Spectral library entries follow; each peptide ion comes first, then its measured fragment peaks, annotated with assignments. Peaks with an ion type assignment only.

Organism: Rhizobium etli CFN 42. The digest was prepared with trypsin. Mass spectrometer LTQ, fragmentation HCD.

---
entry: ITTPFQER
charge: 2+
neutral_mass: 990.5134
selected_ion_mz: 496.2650
ms2:
- [120.081, 330, "immonium F"]
- [175.119, 214, "y1"]
- [187.145, 207, "a2"]
- [197.129, 271, "b2-H2O"]
- [215.140, 167, "b2"]
- [276.135, 53, "int FQ"]
- [286.152, 93, "y2-H2O"]
- [298.177, 155, "b3-H2O"]
- [338.675, 409, "y5^2"]
- [380.194, 259, "y6-H2O^2"]
- [389.199, 129, "y6^2"]
- [432.222, 98, "y3"]
- [579.291, 163, "y4"]
- [659.317, 47, "y5-NH3"]
- [676.343, 1000, "y5"]
- [777.391, 509, "y6"]
- [878.438, 295, "y7"]
Assignment confidence: 99%

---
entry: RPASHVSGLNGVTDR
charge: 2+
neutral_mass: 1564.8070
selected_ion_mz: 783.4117
ms2:
- [110.071, 29, "immonium H"]
- [112.087, 29, "immonium R-NH3"]
- [157.108, 85, "y1-H2O"]
- [175.119, 450, "y1"]
- [254.162, 16, "b2"]
- [374.167, 33, "y3-NH3"]
- [538.782, 22, "b11^2"]
- [648.358, 69, "b6"]
- [696.358, 28, "b14^2"]
- [696.851, 31, "y14-NH3^2"]
- [774.408, 441, "y7"]
- [774.901, 1000, "p-NH3^2"]
- [918.464, 74, "y9"]
- [1017.538, 22, "y10"]
- [1019.534, 29, "b10"]
- [1241.631, 25, "y12"]
- [1312.657, 35, "y13"]
- [1374.677, 55, "b14-NH3"]
- [1391.706, 336, "b14"]
- [1409.716, 175, "y14"]
Assignment confidence: 99%